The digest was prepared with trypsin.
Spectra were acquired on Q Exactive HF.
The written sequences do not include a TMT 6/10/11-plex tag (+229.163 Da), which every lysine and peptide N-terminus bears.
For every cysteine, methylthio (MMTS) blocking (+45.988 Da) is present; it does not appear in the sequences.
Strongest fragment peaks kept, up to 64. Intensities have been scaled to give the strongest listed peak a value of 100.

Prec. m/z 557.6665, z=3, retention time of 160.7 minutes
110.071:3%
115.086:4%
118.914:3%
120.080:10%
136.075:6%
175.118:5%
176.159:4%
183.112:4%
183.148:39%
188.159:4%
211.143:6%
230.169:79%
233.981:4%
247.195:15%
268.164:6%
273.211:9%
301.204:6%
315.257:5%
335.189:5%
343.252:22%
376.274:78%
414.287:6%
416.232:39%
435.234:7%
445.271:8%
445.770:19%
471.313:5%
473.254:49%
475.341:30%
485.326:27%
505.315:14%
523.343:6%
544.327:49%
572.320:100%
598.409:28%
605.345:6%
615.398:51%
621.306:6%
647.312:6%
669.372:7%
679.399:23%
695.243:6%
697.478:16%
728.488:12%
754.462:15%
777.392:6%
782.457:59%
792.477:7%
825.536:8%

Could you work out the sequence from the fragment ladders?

Precursor at m/z 557.6665 and 3+, hence neutral mass 1669.978 Da.

y series, C-terminal end first, starting from the mass of water plus a proton (19.018):
y1 376.274: +357.256 = K(+229.16)
y2 475.341: +99.067 = V
y4 679.399: +204.058 = a mass that would fit G + M(+15.99)
y5 792.477: +113.078 = L/I
From the final y ion to the full peptide (MH+): 878.51 = residues not identified by this step

b series from the N-terminal end, starting value H+ (1.007):
b1 301.204: +300.197 = A with the terminal +229.16
b2 416.232: +115.028 = D
b3 473.254: +57.022 = G
b4 572.320: +99.066 = V
b5 669.372: +97.052 = P
b6 782.457: +113.085 = L/I

Between the cleavages of b 782.457 and y 792.477, by the precursor mass: 97.06 = P

Partial sequence: ADGVPLPL[204.058]VK. L stands for leucine or isoleucine, which have the same mass.

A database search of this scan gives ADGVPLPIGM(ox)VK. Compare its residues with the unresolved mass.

204.058 Da is GM(ox), whose residues add up to 204.057.
Its calculated mass is 1669.984 Da, and the precursor gives 1669.978.

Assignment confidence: very high
Identified fragments: internal-PL-CO = 183.148; internal-PL = 211.143; tag ion = 230.169; internal-PIG = 268.164; a1 = 273.211; b1 = 301.204; y1 = 376.274; b2 = 416.232; y6^2 = 445.271; b3 = 473.254; y2 = 475.341; a4 = 544.327; b4 = 572.320; y3-NH3 = 605.345; y4-CH4SO = 615.398; b5 = 669.372; y4 = 679.399; a6 = 754.462; b6 = 782.457; y5 = 792.477; y6-CH4SO = 825.536